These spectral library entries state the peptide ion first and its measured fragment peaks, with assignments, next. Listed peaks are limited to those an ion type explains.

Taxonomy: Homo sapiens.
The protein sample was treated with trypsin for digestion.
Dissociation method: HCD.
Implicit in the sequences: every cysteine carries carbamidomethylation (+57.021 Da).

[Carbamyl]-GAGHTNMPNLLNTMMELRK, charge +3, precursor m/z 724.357
1459.771	42 "y12"
1362.721	37 "y11"
1249.682	57 "y10 13C"
1248.673	52 "y10"
1149.553	88 "b11"
1135.598	320 "y9"
1118.572	107 "y9-NH3"
1036.465	324 "b10"
1022.512	999 "y8"
1019.432	55 "b10-NH3"
1008.473	69 "a10"
1005.491	266 "y8-NH3"
1004.499	119 "y8-H2O"
923.380	762 "b9"
908.471	360 "y7"
906.360	90 "b9-NH3"
905.368	61 "b9-H2O"
807.421	327 "y6"
730.388	76 "y12 2+"
712.283	716 "b7"
695.258	77 "b7-NH3"
684.287	63 "a7"
676.381	320 "y5"
581.242	202 "b6"
563.234	56 "b6-H2O"
545.339	112 "y4"
518.734	157 "b10 2+"
511.760	40 "y8 2+"
467.197	51 "b5"
462.192	76 "b9 2+"
416.298	132 "y3"
366.152	78 "b4"
338.157	44 "a4"
325.187	70 "internal-PNL"
216.098	79 "internal-TN"
212.103	215 "internal-PN"
Match confidence: very high, 99%

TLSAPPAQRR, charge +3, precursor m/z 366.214
724.425	47 "y6"
707.398	37 "y6-NH3"
627.372	97 "y5"
610.345	65 "y5-NH3"
550.312	31 "internal-PPAQR"
441.751	183 "y8 2+"
398.234	19 "y7 2+"
362.716	97 "y6 2+"
354.202	36 "y6-NH3 2+"
284.161	21 "b3-H2O"
215.140	103 "b2"
187.145	999 "a2"
175.120	130 "y1"
159.077	37 "internal-SA"
131.082	87 "internal-SA-CO"
112.088	32 "imm. R-NH3"
101.072	138 "imm. Q"
Match confidence: very high, 99%

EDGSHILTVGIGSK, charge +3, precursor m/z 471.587
835.403	65 "b8-H2O"
774.479	89 "y8"
734.351	209 "b7-H2O"
661.391	209 "y7"
621.266	549 "b6-H2O"
560.343	258 "y6"
526.193	30 "b5"
508.182	551 "b5-H2O"
461.275	999 "y5"
443.262	57 "y5-H2O"
418.204	73 "b8-H2O 2+"
404.253	145 "y4"
395.203	82 "internal-GSHI"
315.169	54 "internal-GIGS"
291.168	563 "y3"
282.121	72 "internal-GSH"
273.157	87 "y3-H2O"
264.111	34 "internal-GSH-H2O"
258.145	57 "internal-TVG"
251.151	31 "internal-HI"
234.146	122 "y2"
228.136	94 "internal-GIG"
227.068	102 "b2-H2O"
225.099	28 "internal-SH"
223.157	38 "internal-HI-CO"
216.135	66 "y2-H2O"
201.125	36 "internal-TV"
183.114	37 "internal-TV-H2O"
173.130	97 "internal-TV-CO"
171.114	82 "internal-GI"
147.114	185 "y1"
145.062	33 "internal-GS"
143.119	178 "internal-GI-CO"
130.087	107 "y1-NH3"
129.103	234 "y1-H2O"
110.072	101 "imm. H"
Match confidence: very high, 99%

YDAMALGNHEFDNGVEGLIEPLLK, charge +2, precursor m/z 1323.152
2175.959	96 "b20"
2158.979	29 "b20-NH3"
2046.943	66 "b19"
1981.014	47 "y18"
1933.847	59 "b18"
1820.789	27 "b17"
1809.946	55 "y16"
1763.730	58 "b16"
1672.889	62 "y15"
1634.688	71 "b15"
1543.847	74 "y14"
1478.602	41 "b13"
1396.767	47 "y13"
1364.558	120 "b12"
1314.648	83 "p-NH3 2+"
1314.142	25 "p-H2O 2+"
1281.744	115 "y12"
1249.526	58 "b11"
1184.122	42 "y22 2+"
1167.711	69 "y11"
1102.463	133 "b10"
1047.567	25 "y19 2+"
1011.613	96 "y9"
973.424	97 "b9"
945.427	52 "a9"
905.482	25 "y16 2+"
882.567	136 "y8"
825.541	28 "y7"
712.463	101 "y6"
665.296	32 "b6"
599.377	227 "y5"
581.367	151 "y5-H2O"
552.209	58 "b5"
470.335	999 "y4"
453.269	38 "internal-LIEP"
452.323	31 "y4-H2O"
389.149	63 "internal-DAMA"
373.282	40 "y3"
350.135	127 "b3"
340.188	45 "internal-IEP"
324.229	112 "internal-PLL"
318.114	27 "internal-DAM"
279.098	54 "b2"
274.122	25 "internal-AMA"
260.197	214 "y2"
243.133	41 "internal-IE"
242.187	39 "y2-H2O"
211.144	197 "internal-PL"
183.149	91 "internal-PL-CO"
Match confidence: very high, 99%